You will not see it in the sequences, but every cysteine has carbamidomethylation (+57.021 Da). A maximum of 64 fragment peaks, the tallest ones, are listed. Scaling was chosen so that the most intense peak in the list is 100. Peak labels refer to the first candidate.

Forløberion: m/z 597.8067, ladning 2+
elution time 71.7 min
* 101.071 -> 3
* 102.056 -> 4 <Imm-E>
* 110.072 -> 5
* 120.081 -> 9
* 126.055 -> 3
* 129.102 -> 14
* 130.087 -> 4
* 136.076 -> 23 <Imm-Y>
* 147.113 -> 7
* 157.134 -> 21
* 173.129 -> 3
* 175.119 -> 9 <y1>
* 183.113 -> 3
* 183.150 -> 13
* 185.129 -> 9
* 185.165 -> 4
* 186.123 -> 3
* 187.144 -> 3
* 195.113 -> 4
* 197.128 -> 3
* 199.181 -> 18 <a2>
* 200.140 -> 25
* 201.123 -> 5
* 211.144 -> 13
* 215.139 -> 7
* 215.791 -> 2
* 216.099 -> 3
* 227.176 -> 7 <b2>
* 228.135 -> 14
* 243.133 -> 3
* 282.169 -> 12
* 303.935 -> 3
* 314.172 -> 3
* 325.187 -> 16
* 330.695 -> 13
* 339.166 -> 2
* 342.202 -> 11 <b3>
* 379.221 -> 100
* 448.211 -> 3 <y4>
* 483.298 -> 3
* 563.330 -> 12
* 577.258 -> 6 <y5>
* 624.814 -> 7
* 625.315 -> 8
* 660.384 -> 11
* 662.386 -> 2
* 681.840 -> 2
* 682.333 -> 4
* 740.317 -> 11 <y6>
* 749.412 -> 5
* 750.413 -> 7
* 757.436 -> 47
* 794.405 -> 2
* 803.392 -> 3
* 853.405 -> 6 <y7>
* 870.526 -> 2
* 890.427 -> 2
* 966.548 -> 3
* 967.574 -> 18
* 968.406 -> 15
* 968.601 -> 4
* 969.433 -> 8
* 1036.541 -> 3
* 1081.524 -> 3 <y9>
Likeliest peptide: LLDLYESADR [almost certain, 99%]
Calculated mass: 1193.5928 Da; Cleavages seen: 7 of 9; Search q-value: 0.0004; Source protein: Superkiller complex protein 3 (Skic3, F8VPK0); Residues: 103-112; Taxon: Mus musculus; Precursor neutral mass: 1193.599 Da; Order not shown by the fragments: S7-D9
Likely also present: NLPLPPPPPPR (2+), giving b2 at 228.135, b3 at 325.187, y5 at 563.330, y6 at 660.384, y7 at 757.436, y8 at 870.526, y9 at 967.574

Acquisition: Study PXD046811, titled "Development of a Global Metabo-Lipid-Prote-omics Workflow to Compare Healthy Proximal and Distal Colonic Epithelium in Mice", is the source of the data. Species of origin: Mus musculus. MTBE/MeOH/NH4Cl extraction; protein pellet lysed in urea, reduced, alkylated, trypsin digested, C18 desalted; nanoLC Q Exactive HF-X, DDA, positive mode. Conditions of this sample: genotype: wild type; health: healthy. Digestion: trypsin. Acquisition: HCD on Q Exactive HF-X.